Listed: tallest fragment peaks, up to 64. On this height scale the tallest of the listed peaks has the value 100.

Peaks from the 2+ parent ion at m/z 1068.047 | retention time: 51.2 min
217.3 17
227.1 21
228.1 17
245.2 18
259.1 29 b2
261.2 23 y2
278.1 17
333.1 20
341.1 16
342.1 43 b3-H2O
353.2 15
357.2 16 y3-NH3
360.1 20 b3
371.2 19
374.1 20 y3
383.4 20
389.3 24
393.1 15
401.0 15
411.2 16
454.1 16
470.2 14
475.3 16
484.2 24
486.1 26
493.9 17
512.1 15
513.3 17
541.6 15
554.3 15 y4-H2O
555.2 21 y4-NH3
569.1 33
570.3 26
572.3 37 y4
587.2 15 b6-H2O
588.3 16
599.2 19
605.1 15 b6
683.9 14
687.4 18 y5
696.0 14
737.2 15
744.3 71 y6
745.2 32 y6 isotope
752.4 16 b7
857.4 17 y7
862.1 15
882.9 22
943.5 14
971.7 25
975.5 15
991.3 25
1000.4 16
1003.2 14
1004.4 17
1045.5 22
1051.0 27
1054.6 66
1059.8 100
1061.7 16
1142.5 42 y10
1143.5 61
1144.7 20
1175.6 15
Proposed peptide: EETSTGFQLGDLIGDK(but)LNK - strong, 85%
Share of listed intensity explained: 30% | Bonds covered: 11 of 18 | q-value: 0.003 | Protein's organism: Bacillus subtilis | Residues whose order the peaks leave open: S4-G6, Q8-L9, G10-L12, N18-K19

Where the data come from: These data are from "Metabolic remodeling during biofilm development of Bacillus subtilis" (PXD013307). Material from Bacillus subtilis subsp. subtilis NCIB 3610 = ATCC 6051 = DSM 10 was analysed. Sample details: strain: NCIB 3610; material: pellicle biofilm cells; time: 28 h. Digestion of the proteins employed trypsin. MS/MS fragmentation: HCD. Fragments were measured at unit resolution, so match them within 0.5 m/z.